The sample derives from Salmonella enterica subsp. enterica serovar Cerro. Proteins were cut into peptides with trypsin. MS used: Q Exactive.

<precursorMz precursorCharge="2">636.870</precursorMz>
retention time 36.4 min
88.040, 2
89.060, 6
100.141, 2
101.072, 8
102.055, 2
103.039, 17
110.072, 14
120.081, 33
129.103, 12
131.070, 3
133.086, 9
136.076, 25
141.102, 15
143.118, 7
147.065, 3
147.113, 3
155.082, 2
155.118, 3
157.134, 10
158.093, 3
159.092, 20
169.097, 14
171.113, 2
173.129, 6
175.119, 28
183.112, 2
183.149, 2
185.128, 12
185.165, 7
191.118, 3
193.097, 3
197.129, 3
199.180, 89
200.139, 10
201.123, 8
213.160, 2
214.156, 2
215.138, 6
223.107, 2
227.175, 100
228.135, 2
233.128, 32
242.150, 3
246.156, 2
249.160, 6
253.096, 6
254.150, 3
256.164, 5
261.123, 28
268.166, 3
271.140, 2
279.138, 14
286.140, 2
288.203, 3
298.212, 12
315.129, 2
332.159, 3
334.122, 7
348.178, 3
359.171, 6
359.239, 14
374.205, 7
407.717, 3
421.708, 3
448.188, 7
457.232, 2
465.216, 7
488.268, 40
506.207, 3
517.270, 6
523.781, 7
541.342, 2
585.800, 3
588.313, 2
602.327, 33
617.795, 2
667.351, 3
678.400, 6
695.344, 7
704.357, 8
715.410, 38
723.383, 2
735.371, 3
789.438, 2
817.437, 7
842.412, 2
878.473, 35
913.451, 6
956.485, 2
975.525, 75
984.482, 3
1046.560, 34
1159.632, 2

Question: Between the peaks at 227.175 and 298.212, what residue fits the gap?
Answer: Measured gap 71.037 versus residue mass 71.037: a match to alanine (A).

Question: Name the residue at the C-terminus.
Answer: Arginine, written R.

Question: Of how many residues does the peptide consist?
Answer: Length: 11 residues.

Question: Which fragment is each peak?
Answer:
175.119  y1 +R
288.203  y2 +I
359.239  y3 +A
602.327  y5 +NE
715.410  y6 +I
878.473  y7 +Y
975.525  y8 +P
488.268  y8++
1046.560  y9 +A
523.781  y9++
227.175  b2 +IL
298.212  b3 +A
158.093  y1-NH3
199.180  a2
141.102  int. AP-CO
157.134  int. LA-CO
169.097  int. AP
185.128  int. LA
200.139  int. IN-CO
228.135  int. IN
233.128  int. PY-CO
261.123  int. PY
315.129  int. NEA
332.159  int. APY
374.205  int. PYI
102.055  imm. E
136.076  imm. Y

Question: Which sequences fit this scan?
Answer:
1) ILAPYINEAIR, probability 99%

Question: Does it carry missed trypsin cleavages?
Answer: It has none.

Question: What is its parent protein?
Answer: Fatty acid oxidation complex subunit alpha (fadJ, Q8ZNA7, Salmonella typhimurium), residues 498 to 508 (not unique: other genes encoding it, 2).

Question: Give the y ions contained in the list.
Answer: y1, y2, y3, y5, y6, y7, y8 and y9.

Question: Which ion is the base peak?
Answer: At m/z 227.175 the ion is b2, which denotes the first 2 residues (IL), charge 1+.